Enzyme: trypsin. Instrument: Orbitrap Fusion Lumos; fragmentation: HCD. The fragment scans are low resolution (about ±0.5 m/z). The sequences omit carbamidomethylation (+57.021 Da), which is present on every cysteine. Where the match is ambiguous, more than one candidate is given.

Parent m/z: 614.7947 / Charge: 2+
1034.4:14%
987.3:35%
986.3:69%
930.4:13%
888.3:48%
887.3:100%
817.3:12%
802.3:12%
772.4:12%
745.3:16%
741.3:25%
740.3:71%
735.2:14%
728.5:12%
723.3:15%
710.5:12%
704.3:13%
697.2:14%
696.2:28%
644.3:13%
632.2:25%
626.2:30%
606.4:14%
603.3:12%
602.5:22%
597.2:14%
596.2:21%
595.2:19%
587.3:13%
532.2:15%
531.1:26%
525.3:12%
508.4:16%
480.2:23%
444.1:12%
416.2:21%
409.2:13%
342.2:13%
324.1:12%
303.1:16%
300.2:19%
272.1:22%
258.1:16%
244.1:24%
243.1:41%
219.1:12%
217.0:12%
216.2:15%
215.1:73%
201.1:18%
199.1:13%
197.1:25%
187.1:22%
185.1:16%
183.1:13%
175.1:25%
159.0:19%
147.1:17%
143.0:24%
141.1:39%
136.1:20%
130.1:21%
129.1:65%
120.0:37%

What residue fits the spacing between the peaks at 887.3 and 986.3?
That is a gap of 99.0, so it matches valine (V) (residue mass 99.1).

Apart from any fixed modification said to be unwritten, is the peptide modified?
No.

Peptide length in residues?
It has 9 residues.

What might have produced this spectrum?
EIVFNCYQR (99%)

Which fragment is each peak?
175.1 is y1+ | 303.1 is y2+ | 626.2 is y4+ | 740.3 is y5+ | 887.3 is y6+ | 444.1 is y6++ | 986.3 is y7+ | 243.1 is b2+ | 342.2 is b3+ | 723.3 is y5-NH3+ | 324.1 is b3-H2O+ | 745.3 is b6-H2O+ | 215.1 is a2+ | 120.0 is immonium F | 136.1 is immonium Y | 741.3 is y5+ 13C | 888.3 is y6+ 13C | 987.3 is y7+ 13C